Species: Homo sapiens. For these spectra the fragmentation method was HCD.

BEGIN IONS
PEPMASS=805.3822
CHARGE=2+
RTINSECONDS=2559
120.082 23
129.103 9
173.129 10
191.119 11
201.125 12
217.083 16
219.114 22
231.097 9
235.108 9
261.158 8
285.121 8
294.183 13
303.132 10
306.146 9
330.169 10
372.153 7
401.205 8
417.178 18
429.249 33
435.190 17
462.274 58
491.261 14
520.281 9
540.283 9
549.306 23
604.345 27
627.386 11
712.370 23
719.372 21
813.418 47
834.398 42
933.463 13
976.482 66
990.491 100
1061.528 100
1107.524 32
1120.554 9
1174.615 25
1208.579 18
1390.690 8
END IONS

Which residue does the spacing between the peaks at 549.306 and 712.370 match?
Measured gap 163.064 versus residue mass 163.063: a match to tyrosine (Y).

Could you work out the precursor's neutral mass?
1608.750 Da, where the mass equals 2 times (m/z − 1.00728).

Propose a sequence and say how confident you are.
#1 LSSNTMYTYSPAFK | 90%

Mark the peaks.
{"120.08": "immonium F", "129.10": "y1-H2O", "173.13": "a2", "201.13": "b2", "285.12": "SNT-H2O internal", "294.18": "y2", "303.13": "SNT internal", "462.27": "y4", "549.31": "y5", "712.37": "y6", "813.42": "y7", "976.48": "y8", "1107.52": "y9", "1208.58": "y10"}

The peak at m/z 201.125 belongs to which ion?
The ion observed at m/z 201.125 is b2. It represents the first 2 residues (LS), charge 1+.

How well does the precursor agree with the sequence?
Computed m/z 805.3820, giving +0.3 ppm error.

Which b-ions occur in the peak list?
b2.

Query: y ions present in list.
y2, y4, y5, y6, y7, y8, y9 and y10.